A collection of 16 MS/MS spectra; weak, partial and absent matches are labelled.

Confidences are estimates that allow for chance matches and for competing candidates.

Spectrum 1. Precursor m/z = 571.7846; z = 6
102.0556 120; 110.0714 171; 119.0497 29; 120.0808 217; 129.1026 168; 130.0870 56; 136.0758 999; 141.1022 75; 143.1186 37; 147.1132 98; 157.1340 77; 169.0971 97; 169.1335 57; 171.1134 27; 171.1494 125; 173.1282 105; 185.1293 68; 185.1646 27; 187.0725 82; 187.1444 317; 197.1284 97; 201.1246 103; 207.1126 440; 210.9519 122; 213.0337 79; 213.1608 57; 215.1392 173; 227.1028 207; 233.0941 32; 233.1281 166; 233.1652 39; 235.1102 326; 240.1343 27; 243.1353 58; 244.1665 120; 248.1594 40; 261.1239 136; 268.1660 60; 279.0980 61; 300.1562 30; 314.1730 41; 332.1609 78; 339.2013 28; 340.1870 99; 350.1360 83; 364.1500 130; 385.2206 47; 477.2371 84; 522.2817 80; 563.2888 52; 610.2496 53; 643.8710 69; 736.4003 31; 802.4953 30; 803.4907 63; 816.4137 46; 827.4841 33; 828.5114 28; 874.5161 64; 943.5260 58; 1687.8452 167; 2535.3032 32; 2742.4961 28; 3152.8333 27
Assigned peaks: 147.1132 is y1, 248.1594 is y2, 385.2206 is y3, 522.2817 is y4, 736.4003 is y6, 1687.8452 is y14, 563.2888 is y14(3+), 235.1102 is b2, 364.1500 is b3, 477.2371 is b4, 816.4137 is b7, 129.1026 is y1-H2O, 130.0870 is y1-NH3, 207.1126 is a2, 157.1340 is int(AL-CO), 185.1293 is int(AL), 187.0725 is int(DA), 187.1444 is int(TI-CO), 197.1284 is int(TI-H2O), 215.1392 is int(TI), 227.1028 is int(PE), 233.0941 is int(TM), 233.1281 is int(PY-CO), 243.1353 is int(EL), 261.1239 is int(PY), 279.0980 is int(YD), 300.1562 is int(DAL), 314.1730 is int(ALE), 332.1609 is int(PYA), 340.1870 is int(ELP), 350.1360 is int(AYD), 610.2496 is int(PYAYD), 102.0556 is Imm-E, 110.0714 is Imm-H, 136.0758 is Imm-Y
First choice: AYELPELPYAYDALEPHIDKETMTIHHTK, 0.90
Modifications: none | Molecular formula: C156H233N37O48S

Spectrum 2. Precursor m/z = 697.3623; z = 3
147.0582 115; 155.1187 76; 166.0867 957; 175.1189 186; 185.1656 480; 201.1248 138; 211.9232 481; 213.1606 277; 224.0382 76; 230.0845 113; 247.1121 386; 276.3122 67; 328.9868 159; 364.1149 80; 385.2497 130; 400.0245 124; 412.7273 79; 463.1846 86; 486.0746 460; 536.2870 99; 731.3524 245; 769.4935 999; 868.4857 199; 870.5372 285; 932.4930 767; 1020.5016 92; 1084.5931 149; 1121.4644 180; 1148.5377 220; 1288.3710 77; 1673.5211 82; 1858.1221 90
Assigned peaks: 175.1189 is y1, 769.4935 is y7, 385.2497 is y7(2+), 870.5372 is y8, 731.3524 is b6, 1121.4644 is b9
First choice: QRMDSLC[+71.0371]TDVTPAIILSR, 0.90

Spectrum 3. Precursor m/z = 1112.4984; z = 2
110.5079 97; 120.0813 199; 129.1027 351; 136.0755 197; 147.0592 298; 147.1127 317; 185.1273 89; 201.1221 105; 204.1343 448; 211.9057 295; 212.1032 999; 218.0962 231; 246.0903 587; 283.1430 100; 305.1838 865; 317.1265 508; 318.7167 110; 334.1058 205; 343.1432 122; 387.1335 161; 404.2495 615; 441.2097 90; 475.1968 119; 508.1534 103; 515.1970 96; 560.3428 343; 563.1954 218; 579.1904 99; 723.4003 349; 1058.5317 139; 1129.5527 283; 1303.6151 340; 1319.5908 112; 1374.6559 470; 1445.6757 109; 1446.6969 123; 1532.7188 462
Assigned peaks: 147.1127 is y1, 204.1343 is y2, 305.1838 is y3, 404.2495 is y4, 560.3428 is y6, 723.4003 is y7, 1058.5317 is y10, 1129.5527 is y11, 1303.6151 is y12, 1374.6559 is y13, 1445.6757 is y14, 1532.7188 is y15, 246.0903 is b2, 317.1265 is b3, 579.1904 is b5, 129.1027 is y1-H2O, 218.0962 is a2, 201.1221 is int(IS), 334.1058 is int(AM[+15.9949]D), 508.1534 is int(C[+71.0371]AM[+15.9949]D), 120.0813 is Imm-F, 136.0755 is Imm-Y
First choice: AC[+71.0371]AM[+15.9949]DISAAC[+71.0371]AGFMYGVVTGK, 0.90

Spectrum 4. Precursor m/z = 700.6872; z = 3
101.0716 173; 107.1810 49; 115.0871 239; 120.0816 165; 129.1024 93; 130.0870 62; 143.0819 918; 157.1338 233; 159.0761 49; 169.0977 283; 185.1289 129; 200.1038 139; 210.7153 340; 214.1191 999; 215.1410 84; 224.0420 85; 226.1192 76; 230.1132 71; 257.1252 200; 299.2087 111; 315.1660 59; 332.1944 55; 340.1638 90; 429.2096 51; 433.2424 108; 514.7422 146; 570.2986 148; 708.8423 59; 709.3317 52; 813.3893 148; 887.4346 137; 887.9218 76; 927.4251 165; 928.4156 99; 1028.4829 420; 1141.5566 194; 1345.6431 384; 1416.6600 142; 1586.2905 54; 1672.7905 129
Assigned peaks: 332.1944 is y3, 433.2424 is y4, 570.2986 is y5, 813.3893 is y7, 927.4251 is y8, 1028.4829 is y9, 514.7422 is y9(2+), 1141.5566 is y10, 1345.6431 is y12, 1416.6600 is y13, 708.8423 is y13(2+), 1672.7905 is y16, 887.4346 is y17(2+), 143.0819 is b2, 214.1191 is b3, 129.1024 is y1-H2O, 130.0870 is y1-NH3, 315.1660 is y3-NH3, 115.0871 is a2, 157.1338 is int(AL-CO), 159.0761 is int(TG), 185.1289 is int(AL), 200.1038 is int(AQ), 215.1410 is int(LT), 230.1132 is int(TGA), 257.1252 is int(GAQ), 101.0716 is Imm-Q, 120.0816 is Imm-F
First choice: AAALTGAQAGFLTNDQHTNAK, 0.99
Modifications: none | Molecular formula: C89H142N28O31

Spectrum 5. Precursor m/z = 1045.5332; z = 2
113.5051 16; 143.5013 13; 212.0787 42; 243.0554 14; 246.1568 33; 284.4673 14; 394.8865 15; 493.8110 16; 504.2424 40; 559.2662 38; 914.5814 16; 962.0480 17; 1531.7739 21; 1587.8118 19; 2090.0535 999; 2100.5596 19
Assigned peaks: 246.1568 is y2, 504.2424 is y4, 1531.7739 is y14, 559.2662 is b5, 2090.0535 is precursor
First choice: VRGMDIVIVTTANTDEEAR, 0.60; else another sequence or form, 0.40

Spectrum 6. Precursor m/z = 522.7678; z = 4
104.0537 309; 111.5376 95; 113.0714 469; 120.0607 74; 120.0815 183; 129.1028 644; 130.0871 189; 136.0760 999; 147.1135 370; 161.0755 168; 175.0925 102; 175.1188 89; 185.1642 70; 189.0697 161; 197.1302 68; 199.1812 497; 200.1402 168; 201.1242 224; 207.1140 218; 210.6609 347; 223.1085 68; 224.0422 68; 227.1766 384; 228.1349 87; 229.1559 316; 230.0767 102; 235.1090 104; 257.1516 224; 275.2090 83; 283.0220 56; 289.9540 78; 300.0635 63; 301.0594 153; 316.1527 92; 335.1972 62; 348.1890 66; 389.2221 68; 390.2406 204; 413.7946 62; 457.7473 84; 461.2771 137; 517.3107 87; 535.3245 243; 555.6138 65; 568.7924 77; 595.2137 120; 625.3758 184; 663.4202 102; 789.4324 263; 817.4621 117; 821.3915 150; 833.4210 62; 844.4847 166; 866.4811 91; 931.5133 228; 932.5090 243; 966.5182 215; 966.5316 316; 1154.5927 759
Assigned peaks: 147.1135 is y1, 275.2090 is y2, 535.3245 is y4, 663.4202 is y5, 966.5316 is y8, 1154.5927 is y10, 227.1766 is b2, 390.2406 is b3, 461.2771 is b4, 821.3915 is b7, 129.1028 is y1-H2O, 130.0871 is y1-NH3, 568.7924 is y10-H2O(2+), 199.1812 is a2, 161.0755 is int(GM-CO), 189.0697 is int(GM), 207.1140 is int(YA-CO), 230.0767 is int(ND), 235.1090 is int(YA), 389.2221 is int(KPY), 104.0537 is Imm-M, 136.0760 is Imm-Y
First choice: ILYAMNDLGMTSDKPYKK, 0.99
Modifications: none | Molecular formula: C93H150N22O28S2

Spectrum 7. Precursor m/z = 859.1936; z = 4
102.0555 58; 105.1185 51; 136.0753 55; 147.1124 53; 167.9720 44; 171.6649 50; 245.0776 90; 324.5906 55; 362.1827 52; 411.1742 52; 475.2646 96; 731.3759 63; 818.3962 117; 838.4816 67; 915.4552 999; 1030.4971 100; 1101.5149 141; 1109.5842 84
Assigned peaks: 147.1124 is y1, 731.3759 is y7, 818.3962 is y8, 915.4552 is y9, 1030.4971 is y10, 1101.5149 is y11, 362.1827 is b3, 475.2646 is b4, 245.0776 is int(ED), 102.0555 is Imm-E, 136.0753 is Imm-Y
First choice: [-17.0265]-QLHLLTSKPILYVANVSEDEVADPSGNENVAK, 0.90
Modifications: cyclisation to pyroglutamate on the N-terminus | Molecular formula: C151H241N39O52

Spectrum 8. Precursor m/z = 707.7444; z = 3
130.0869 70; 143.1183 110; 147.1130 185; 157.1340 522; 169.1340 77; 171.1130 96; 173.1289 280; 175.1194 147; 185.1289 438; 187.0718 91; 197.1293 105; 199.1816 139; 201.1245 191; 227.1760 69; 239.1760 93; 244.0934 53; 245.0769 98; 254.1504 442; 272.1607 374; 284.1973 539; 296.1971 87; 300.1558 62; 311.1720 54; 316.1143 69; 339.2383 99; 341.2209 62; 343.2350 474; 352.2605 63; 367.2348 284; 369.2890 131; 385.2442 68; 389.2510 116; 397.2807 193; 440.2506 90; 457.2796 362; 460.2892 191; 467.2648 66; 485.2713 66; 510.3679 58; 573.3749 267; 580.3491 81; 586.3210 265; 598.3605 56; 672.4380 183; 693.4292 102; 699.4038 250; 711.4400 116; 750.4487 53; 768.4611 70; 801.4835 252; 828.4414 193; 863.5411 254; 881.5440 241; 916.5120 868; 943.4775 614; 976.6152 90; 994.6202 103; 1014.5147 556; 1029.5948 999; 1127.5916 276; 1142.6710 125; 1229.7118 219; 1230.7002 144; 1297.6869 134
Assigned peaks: 147.1130 is y1, 343.2350 is y3, 457.2796 is y4, 586.3210 is y5, 699.4038 is y6, 828.4414 is y7, 943.4775 is y8, 1014.5147 is y9, 1127.5916 is y10, 1297.6869 is y12, 171.1130 is b2, 284.1973 is b3, 397.2807 is b4, 510.3679 is b5, 711.4400 is b8, 881.5440 is b10, 994.6202 is b11, 130.0869 is y1-NH3, 440.2506 is y4-NH3, 693.4292 is b8-H2O, 863.5411 is b10-H2O, 976.6152 is b11-H2O, 143.1183 is a2, 369.2890 is a4, 157.1340 is int(LA-CO), 169.1340 is int(PV-CO), 185.1289 is int(LA), 187.0718 is int(AD), 197.1293 is int(PV), 199.1816 is int(LI-CO), 227.1760 is int(LI), 244.0934 is int(EN), 245.0769 is int(DE), 300.1558 is int(LAD), 311.1720 is int(NPV), 316.1143 is int(ADE), 341.2209 is int(GLGI)
First choice: IGLILGSGLGILADEIENPVK, 0.99
Modifications: none | Molecular formula: C96H165N23O30

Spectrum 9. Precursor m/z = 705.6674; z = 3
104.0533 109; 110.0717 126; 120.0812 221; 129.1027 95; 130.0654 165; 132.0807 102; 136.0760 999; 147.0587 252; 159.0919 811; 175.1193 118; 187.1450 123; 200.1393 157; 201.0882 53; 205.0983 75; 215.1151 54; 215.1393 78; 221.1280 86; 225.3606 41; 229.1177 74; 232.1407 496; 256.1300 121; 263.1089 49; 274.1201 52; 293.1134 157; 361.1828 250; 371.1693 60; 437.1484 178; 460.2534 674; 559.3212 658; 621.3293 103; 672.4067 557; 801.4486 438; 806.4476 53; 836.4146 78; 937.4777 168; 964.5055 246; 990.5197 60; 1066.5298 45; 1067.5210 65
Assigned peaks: 175.1193 is y1, 232.1407 is y2, 361.1828 is y3, 460.2534 is y4, 559.3212 is y5, 672.4067 is y6, 801.4486 is y7, 964.5055 is y8, 215.1151 is y2-NH3, 256.1300 is b3-H2O, 229.1177 is int(VE), 274.1201 is int(VC[+71.0371]), 293.1134 is int(YE), 371.1693 is int(PSW), 437.1484 is int(C[+71.0371]FD), 120.0812 is Imm-F, 136.0760 is Imm-Y, 159.0919 is Imm-W
First choice: SSVC[+71.0371]FDAPSWYELVVEGR, 0.90

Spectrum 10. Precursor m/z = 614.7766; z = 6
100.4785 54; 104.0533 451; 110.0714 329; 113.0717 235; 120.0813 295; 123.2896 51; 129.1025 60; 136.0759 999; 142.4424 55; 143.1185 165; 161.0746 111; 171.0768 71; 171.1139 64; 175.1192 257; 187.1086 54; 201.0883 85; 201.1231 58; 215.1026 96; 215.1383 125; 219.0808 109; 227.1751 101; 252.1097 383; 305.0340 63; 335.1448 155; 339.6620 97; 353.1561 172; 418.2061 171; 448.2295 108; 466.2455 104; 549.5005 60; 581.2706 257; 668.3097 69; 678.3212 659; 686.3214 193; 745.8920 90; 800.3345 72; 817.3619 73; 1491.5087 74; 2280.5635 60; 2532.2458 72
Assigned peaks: 175.1192 is y1, 418.2061 is y3, 581.2706 is y4, 678.3212 is y5, 339.6620 is y5(2+), 252.1097 is b2, 353.1561 is b3, 466.2455 is b4, 686.3214 is b6, 817.3619 is b7, 335.1448 is b3-H2O, 448.2295 is b4-H2O, 668.3097 is b6-H2O, 800.3345 is b7-NH3, 187.1086 is int(VS), 215.1026 is int(VD), 215.1383 is int(TI), 219.0808 is int(MS), 104.0533 is Imm-M, 110.0714 is Imm-H, 120.0813 is Imm-F, 136.0759 is Imm-Y
First choice: NHTIYGMVDMMSHVFEQYFHHVSNTPYQDR, 0.90
Modifications: none | Molecular formula: C163H231N45O48S3

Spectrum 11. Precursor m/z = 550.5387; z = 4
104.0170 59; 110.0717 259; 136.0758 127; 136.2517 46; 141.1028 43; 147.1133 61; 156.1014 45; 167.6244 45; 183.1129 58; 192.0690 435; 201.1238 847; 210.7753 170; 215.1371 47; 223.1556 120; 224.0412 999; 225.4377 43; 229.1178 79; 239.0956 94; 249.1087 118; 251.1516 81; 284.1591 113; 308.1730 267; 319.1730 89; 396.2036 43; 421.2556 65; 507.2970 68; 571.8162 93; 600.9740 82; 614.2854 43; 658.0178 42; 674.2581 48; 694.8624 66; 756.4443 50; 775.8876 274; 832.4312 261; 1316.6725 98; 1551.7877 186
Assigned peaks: 319.1730 is y3, 756.4443 is y7, 507.2970 is y9(2+), 571.8162 is y10(2+), 1316.6725 is y11, 775.8876 is y13(2+), 832.4312 is y14(2+), 600.9740 is y15(3+), 229.1178 is b2, 201.1238 is a2, 223.1556 is int(LH-CO), 251.1516 is int(LH), 308.1730 is int(GLH), 421.2556 is int(LGLH), 110.0717 is Imm-H, 136.0758 is Imm-Y
First choice: DLGLHIYAC[+71.0371]ETRPVLQGSR, 0.90

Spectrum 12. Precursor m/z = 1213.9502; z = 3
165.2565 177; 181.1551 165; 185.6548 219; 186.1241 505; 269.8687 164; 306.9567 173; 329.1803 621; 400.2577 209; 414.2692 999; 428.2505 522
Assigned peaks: 414.2692 is y4, 329.1803 is b3, 428.2505 is b4, 186.1241 is y2-H2O, 400.2577 is a4
First choice: LTNVYGPTETC[+71.0371]VDASVHPVIPENAVQSAYVPIGK, 0.60; else another sequence or form, 0.40

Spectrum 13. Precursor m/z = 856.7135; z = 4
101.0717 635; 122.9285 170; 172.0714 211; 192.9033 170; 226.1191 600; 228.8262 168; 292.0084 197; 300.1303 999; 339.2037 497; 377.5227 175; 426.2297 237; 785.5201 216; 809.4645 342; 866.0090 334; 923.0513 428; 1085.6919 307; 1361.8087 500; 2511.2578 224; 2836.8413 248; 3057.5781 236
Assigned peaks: 785.5201 is y8, 1361.8087 is y13, 809.4645 is y16(2+), 866.0090 is y17(2+), 172.0714 is b2, 300.1303 is b3, 339.2037 is int(PQI), 426.2297 is int(LSPQ), 101.0717 is Imm-Q
First choice: GNQMPDDVNALSPQIIIGAQYIQTAGVALGLKK, 0.30; else GNQMPDDVNALSPQIIIGAQYIQTAGVALGIKK, 0.30; else another sequence or form, 0.40

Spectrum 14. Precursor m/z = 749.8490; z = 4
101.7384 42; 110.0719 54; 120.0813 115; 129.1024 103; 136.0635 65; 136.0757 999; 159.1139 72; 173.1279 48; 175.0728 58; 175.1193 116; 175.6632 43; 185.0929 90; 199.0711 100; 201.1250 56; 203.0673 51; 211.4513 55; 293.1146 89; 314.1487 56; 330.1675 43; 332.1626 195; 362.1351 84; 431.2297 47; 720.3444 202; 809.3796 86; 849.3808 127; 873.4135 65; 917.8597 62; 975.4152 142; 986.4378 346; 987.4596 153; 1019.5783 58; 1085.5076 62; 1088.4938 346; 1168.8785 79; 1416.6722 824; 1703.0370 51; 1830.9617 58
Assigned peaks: 175.1193 is y1, 720.3444 is y6, 849.3808 is y7, 986.4378 is y8, 1085.5076 is y9, 1416.6722 is y12, 873.4135 is y15(2+), 203.0673 is b2, 975.4152 is b8, 1088.4938 is b9, 175.0728 is a2, 173.1279 is int(SL-CO), 185.0929 is int(PS), 201.1250 is int(SL), 293.1146 is int(YE), 314.1487 is int(PSF-H2O), 330.1675 is int(ESL), 332.1626 is int(PSF), 431.2297 is int(PSFV), 110.0719 is Imm-H, 120.0813 is Imm-F, 136.0757 is Imm-Y
First choice: SDDDKWLDLYESLPSFVHESQAMQR, 0.90
Modifications: none | Molecular formula: C131H194N34O45S

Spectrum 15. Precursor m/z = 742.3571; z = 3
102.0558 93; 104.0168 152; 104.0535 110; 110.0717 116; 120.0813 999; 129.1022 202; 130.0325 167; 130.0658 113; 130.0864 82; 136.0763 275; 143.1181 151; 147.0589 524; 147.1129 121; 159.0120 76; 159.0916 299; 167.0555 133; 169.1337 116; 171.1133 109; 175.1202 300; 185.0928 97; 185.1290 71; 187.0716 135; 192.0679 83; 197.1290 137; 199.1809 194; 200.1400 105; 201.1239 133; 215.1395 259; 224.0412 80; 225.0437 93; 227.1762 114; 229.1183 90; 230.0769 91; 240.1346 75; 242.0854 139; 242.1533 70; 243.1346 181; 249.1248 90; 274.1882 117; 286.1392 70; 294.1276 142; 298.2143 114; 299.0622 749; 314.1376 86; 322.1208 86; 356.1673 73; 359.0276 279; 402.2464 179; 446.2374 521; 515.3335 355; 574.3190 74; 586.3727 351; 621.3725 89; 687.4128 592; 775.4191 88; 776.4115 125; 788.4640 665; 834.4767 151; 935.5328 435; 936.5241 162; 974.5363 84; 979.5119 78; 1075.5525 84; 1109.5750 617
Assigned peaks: 175.1202 is y1, 274.1882 is y2, 402.2464 is y3, 515.3335 is y4, 586.3727 is y5, 687.4128 is y6, 788.4640 is y7, 935.5328 is y8, 1109.5750 is y9, 243.1346 is b2, 356.1673 is b3-H2O, 102.0558 is a1, 215.1395 is a2, 143.1181 is int(AV-CO), 171.1133 is int(AV), 185.1290 is int(AI), 187.0716 is int(DA), 201.1239 is int(EV-CO), 229.1183 is int(EV), 230.0769 is int(ND), 249.1248 is int(FT), 286.1392 is int(VDA), 294.1276 is int(C[+71.0371]F-CO), 322.1208 is int(C[+71.0371]F), 104.0535 is Imm-M, 120.0813 is Imm-F
First choice: ELMNDEVDAVC[+71.0371]FTTAIQVR, 0.90

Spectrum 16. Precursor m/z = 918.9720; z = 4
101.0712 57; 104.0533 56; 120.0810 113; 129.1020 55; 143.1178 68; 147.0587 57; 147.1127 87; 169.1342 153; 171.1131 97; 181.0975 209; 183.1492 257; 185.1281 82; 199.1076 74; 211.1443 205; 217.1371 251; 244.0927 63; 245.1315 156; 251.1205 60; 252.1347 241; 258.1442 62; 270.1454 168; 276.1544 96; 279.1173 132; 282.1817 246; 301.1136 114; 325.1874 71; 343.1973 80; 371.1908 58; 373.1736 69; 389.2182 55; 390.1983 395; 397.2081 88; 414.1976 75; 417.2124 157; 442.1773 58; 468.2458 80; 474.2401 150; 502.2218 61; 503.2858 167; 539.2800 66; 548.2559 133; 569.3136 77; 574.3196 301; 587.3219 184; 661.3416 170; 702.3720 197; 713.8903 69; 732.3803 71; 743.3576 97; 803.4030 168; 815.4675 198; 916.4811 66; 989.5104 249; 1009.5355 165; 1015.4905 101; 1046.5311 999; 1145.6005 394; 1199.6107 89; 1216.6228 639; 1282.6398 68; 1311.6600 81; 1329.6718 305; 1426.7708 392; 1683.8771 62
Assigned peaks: 147.1127 is y1, 276.1544 is y2, 390.1983 is y3, 503.2858 is y4, 574.3196 is y5, 702.3720 is y6, 815.4675 is y7, 989.5104 is y8, 1046.5311 is y9, 1145.6005 is y10, 1216.6228 is y11, 1426.7708 is y13, 713.8903 is y13(2+), 1683.8771 is y16, 245.1315 is b2, 474.2401 is b5, 587.3219 is b6, 803.4030 is b8, 916.4811 is b9, 1329.6718 is b13, 129.1020 is y1-H2O, 258.1442 is y2-H2O, 373.1736 is y3-NH3, 1199.6107 is y11-NH3, 569.3136 is b6-H2O, 1311.6600 is b13-H2O, 217.1371 is a2, 143.1178 is int(LG-CO), 171.1131 is int(LG), 181.0975 is int(PT-H2O), 183.1492 is int(LP-CO), 185.1281 is int(AI), 199.1076 is int(PT), 211.1443 is int(LP), 244.0927 is int(DQ), 251.1205 is int(FM-CO), 252.1347 is int(PTA-H2O), 270.1454 is int(PTA), 279.1173 is int(FM), 282.1817 is int(PIA), 301.1136 is int(GDQ), 343.1973 is int(SAAI), 371.1908 is int(AAID), 397.2081 is int(ADPI), 414.1976 is int(LGDQ), 417.2124 is int(PTAF), 548.2559 is int(PTAFM), 661.3416 is int(PTAFMI), 101.0712 is Imm-Q, 104.0533 is Imm-M, 120.0810 is Imm-F
First choice: LMSAAIDTLGDQLPTAFMIAADPIAVGC[+71.0371]LQALNEK, 0.90

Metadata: The specimen is from Bacillus subtilis subsp. subtilis str. 168. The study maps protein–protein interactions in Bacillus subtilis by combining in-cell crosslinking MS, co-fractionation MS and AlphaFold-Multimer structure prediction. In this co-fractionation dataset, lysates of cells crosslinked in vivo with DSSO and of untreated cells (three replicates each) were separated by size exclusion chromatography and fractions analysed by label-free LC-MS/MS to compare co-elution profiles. Enzymatic digestion was performed using trypsin. The mass spectrometer used for acquisition was Q Exactive.